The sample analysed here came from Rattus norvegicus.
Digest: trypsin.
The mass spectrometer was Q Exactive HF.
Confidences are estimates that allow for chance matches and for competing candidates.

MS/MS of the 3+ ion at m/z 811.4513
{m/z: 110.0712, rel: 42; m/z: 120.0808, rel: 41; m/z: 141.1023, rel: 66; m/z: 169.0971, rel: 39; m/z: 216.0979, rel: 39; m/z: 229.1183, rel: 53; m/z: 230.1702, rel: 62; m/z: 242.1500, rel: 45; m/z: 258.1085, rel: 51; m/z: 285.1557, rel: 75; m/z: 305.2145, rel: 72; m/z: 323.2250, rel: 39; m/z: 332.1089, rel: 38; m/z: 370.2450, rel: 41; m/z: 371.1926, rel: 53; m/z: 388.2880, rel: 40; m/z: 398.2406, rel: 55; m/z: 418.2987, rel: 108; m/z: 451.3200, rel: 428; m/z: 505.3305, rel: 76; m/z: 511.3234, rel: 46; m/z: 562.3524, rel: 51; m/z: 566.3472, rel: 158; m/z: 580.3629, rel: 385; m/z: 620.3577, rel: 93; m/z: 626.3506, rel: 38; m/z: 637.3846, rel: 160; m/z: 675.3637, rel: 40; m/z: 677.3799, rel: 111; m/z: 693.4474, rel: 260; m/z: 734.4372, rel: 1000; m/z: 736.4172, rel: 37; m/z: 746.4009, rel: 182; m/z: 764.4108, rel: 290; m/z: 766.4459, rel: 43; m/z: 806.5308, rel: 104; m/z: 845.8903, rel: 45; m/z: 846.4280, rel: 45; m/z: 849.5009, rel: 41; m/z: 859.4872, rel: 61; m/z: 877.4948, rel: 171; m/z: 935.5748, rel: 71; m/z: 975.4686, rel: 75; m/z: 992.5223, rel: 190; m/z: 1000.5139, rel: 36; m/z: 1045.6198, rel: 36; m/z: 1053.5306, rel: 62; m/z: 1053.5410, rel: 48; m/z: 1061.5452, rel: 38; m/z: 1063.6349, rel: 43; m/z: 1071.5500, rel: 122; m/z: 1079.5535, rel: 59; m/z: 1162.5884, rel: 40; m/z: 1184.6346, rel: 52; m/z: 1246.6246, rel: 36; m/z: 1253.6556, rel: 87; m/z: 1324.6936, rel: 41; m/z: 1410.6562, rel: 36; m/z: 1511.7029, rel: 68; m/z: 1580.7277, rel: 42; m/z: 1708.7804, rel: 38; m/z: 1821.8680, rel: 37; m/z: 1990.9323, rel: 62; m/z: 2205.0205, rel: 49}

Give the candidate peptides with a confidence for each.
- IGNILDLC[Carbamidomethyl]TALSALSGVPADK[TMTpro], 0.99

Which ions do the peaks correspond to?
451.32 y1; 566.35 y2; 637.38 y3; 734.44 y4; 285.16 b3; 398.24 b4; 511.32 b5; 626.35 b6; 1000.51 b9; 1071.55 b10; 1184.63 b11; 620.36 y3-NH3; 1053.54 b10-H2O; 1253.66 b12-H2O; 1324.69 b13-H2O; 370.25 a4; 305.21 tag ion

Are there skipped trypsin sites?
None.

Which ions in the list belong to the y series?
y1, y2, y3 and y4.

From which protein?
Ubiquitin carboxyl-terminal hydrolase 15 (Usp15, Q9R085), residues 470 to 490.